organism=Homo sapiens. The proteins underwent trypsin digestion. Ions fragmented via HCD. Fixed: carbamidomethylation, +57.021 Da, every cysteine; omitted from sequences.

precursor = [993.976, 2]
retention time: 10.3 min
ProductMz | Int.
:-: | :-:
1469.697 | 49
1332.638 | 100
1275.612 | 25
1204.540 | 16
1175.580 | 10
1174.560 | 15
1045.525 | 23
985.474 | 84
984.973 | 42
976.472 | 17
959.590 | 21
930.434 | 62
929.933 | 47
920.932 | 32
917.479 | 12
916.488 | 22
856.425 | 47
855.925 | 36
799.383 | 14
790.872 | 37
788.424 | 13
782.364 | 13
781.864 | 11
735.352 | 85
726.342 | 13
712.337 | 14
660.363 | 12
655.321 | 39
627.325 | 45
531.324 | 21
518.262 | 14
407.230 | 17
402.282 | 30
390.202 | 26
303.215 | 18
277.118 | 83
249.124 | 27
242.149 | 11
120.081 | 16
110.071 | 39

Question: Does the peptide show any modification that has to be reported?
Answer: The answer is no.

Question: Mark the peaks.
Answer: 1332.638: y11, 735.352: y12++, 985.474: p-NH3++, 277.118: b2, 1469.697: y12, 856.425: y14++ isotope, 627.325: a5, 984.973: p-H2O++, 655.321: b5, 110.071: immonium H, 790.872: y13-NH3++, 855.925: y14++, 920.932: b15++, 402.282: y3, 249.124: a2, 390.202: b3, 1275.612: y10, 1045.525: y8, 916.488: y7, 531.324: y4, 303.215: y2, 120.081: immonium F, 1174.560: y9, 518.262: b4, 712.337: b6, 799.383: y13++, 726.342: y12-H2O++, 788.424: y6, 660.363: y5, 242.149: int. LQ

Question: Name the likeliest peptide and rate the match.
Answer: FELQHGTEEQQEEVRK (confidence 99%)

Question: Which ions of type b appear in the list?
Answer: b2, b3, b4, b5, b6 and b15.

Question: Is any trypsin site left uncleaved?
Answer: The chain stayed uncut after R15, which makes 1.